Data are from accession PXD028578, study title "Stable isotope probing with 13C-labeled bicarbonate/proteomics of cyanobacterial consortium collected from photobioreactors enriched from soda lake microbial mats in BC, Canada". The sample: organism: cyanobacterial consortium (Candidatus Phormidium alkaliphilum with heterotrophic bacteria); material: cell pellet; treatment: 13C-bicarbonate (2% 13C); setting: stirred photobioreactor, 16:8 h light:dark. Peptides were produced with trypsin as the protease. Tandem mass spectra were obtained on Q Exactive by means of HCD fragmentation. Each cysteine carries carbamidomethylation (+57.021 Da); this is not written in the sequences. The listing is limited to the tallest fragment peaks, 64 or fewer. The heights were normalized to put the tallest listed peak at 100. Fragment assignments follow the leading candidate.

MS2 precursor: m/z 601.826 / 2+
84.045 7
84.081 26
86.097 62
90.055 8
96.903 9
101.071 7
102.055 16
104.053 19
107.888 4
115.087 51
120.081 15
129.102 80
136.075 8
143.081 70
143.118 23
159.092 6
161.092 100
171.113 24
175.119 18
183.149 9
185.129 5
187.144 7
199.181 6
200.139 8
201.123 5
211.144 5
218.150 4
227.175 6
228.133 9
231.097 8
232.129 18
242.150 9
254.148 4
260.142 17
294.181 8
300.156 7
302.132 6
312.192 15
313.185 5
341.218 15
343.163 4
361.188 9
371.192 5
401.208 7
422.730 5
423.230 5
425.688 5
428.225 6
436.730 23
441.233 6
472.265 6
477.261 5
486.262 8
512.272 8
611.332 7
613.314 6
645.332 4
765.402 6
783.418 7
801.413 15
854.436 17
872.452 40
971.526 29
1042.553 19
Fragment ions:
mz,ion
161.092,y2+
143.081,y2-H2O+
86.097,Imm-L/I
872.452,b8+
971.526,b9+
84.081,Imm-K-NH3
171.113,int AV
436.730,b8++
143.118,int AV-CO
104.053,Imm-M
1042.553,b10+
232.129,y3+
854.436,b8-H2O+
260.142,b2+
102.055,Imm-E
312.192,int TPL
801.413,b7+
183.149,int PL-CO
242.150,int AVA
361.188,b3+
512.272,int PLTEA
294.181,int TPL-H2O
90.055,y1+
486.262,b9++
231.097,int TE
783.418,b7-H2O+
84.045,Imm-E-H2O
300.156,int EAV
401.208,b7++
428.225,b8-NH3++
302.132,int TEA
441.233,int PLTE
477.261,b9-H2O++
313.185,y4-H2O+
211.144,int PL
371.192,int EAVA
Leading candidate: MKTPLTEAVAAA, 99%
Calculated monoisotopic mass: 1201.6377 Da | Share of listed intensity explained: 68% | Bond coverage: 7 of 11 | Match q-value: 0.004 | Residues the ladder does not order: M1-K2, P4-E7